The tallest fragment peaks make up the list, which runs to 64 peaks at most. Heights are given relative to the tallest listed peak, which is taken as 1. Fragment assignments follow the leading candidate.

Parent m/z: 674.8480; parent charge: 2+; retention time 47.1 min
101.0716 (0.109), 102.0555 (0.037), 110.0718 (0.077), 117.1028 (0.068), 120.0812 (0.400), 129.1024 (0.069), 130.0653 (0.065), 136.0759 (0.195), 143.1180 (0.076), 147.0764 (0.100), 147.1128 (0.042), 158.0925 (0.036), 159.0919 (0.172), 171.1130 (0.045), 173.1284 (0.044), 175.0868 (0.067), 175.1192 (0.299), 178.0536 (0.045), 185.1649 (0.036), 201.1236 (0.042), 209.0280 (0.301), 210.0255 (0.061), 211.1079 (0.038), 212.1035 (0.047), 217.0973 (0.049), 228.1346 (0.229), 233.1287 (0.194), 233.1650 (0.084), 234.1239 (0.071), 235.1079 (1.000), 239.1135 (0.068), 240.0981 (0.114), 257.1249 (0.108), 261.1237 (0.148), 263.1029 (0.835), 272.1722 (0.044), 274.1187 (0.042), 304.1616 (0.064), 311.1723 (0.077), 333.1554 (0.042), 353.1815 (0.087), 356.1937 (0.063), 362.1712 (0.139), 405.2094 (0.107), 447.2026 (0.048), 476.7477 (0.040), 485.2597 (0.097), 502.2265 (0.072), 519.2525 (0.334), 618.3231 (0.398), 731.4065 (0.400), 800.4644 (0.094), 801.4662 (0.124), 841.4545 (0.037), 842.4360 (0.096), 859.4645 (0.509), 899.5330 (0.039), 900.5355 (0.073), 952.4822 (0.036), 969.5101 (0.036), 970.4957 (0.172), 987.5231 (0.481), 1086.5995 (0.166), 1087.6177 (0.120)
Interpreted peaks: y(1) +R (175.1192); y(2) +E (304.1616); y(3) +T (405.2094); y(4) +N (519.2525); y(5) +V (618.3231); y(6) +L (731.4065); y(7) +Q (859.4645); y(8) +Q (987.5231); y(9) +V (1086.5995); b(2) +DF (263.1029); b(3) +V (362.1712); y(1)-17 (158.0925); y(4)-17 (502.2265); y(7)-18 (841.4545); y(7)-17 (842.4360); y(8)-18 (969.5101); y(8)-17 (970.4957); y(8)-18^2 (485.2597); a(2) (235.1079); internal-VQ (228.1346); internal-QQ (257.1249); internal-VQQ (356.1937); Imm-Q (101.0716); Imm-E (102.0555); Imm-F (120.0812)
Proposed sequence: DFVQQLVNTER - 99%
Formula: C58H93N17O20
Mass error: +2.3 ppm
Cleavages seen: 9 of 10
Precursor neutral mass: 1347.681 Da
Order taken from the database: D1-F2

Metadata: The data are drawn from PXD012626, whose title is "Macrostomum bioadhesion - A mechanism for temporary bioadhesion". Taxon: Macrostomum lignano. Experimental condition: strain: DV1; material: tail tissue; extract: deglycosylated. Proteins were proteolysed with trypsin. Note that the data were acquired on Q Exactive with HCD fragmentation.